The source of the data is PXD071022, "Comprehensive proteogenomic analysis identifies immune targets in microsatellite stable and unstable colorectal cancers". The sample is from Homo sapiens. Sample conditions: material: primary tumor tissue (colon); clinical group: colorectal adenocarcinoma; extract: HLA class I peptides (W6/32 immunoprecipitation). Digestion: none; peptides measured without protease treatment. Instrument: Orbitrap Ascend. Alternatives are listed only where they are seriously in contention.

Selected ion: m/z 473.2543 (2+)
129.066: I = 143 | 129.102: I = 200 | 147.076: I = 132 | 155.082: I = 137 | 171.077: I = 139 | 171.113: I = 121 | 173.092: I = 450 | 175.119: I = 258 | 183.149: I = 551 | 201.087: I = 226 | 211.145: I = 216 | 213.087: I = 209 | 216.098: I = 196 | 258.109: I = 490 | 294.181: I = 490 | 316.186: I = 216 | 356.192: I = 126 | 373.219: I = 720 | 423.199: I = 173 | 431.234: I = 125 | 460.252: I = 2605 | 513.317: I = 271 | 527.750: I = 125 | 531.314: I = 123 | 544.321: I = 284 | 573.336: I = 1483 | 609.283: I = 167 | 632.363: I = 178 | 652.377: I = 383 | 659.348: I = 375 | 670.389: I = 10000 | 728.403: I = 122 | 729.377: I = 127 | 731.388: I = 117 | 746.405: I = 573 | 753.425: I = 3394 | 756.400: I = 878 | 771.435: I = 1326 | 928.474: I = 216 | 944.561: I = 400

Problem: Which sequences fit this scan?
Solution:
#1 SSTPLSPTR, 0.99

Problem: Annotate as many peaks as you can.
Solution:
m/z 147.076: a2
m/z 175.119: y1
m/z 183.149: int(PL-28)
m/z 211.145: int(PL)
m/z 258.109: b3-18
m/z 356.192: y3-17
m/z 373.219: y3
m/z 460.252: y4
m/z 573.336: y5
m/z 652.377: y6-18
m/z 670.389: y6
m/z 753.425: y7-18
m/z 771.435: y7
Probably mixed in: AENTSKPSL/2 at m/z 473.75, with b2 201.087, y3 316.186, y5 531.314, y6 632.363, y7 746.405